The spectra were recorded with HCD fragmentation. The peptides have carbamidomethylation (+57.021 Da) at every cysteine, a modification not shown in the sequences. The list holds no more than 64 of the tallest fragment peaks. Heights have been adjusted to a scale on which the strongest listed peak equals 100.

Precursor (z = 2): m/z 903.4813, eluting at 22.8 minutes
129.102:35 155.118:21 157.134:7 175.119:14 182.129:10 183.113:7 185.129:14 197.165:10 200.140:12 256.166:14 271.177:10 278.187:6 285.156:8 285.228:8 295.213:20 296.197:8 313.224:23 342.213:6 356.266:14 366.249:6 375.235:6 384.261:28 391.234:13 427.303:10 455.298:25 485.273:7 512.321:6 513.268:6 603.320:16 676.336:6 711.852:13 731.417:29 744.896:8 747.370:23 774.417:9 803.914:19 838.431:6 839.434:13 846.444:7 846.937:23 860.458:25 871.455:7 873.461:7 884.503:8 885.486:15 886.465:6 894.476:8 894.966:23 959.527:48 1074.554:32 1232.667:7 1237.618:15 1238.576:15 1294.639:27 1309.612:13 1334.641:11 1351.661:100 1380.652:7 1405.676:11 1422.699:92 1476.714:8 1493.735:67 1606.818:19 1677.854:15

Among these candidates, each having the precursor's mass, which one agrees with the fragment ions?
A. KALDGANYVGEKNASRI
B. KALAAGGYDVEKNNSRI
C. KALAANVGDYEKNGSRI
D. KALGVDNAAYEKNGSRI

Option: B; peptide: KALAAGGYDVEKNNSRI.

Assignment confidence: 99%
Assignments:
y3 +SRI	375.235
y5 +NN	603.320
y6 +K	731.417
y7 +E	860.458
y8 +V	959.527
y9 +D	1074.554
y10 +Y	1237.618
y11 +G	1294.639
y12 +G	1351.661
y12++	676.336
y13 +A	1422.699
y13++	711.852
y14 +A	1493.735
y14++	747.370
y15 +L	1606.818
y15++	803.914
y16 +A	1677.854
y16++	839.434
b2 +KA	200.140
b3 +L	313.224
b4 +A	384.261
b5 +A	455.298
b6 +G	512.321
y2-NH3	271.177
y12-NH3	1334.641
y13-NH3	1405.676
y14-NH3	1476.714
b2-H2O	182.129
b2-NH3	183.113
b3-H2O	295.213
b3-NH3	296.197
b4-H2O	366.249
a3	285.228
a4	356.266
a5	427.303
precursor-H2O++	894.476
precursor-NH3++	894.966
AL-CO internal	157.134
AL internal	185.129
ALA internal	256.166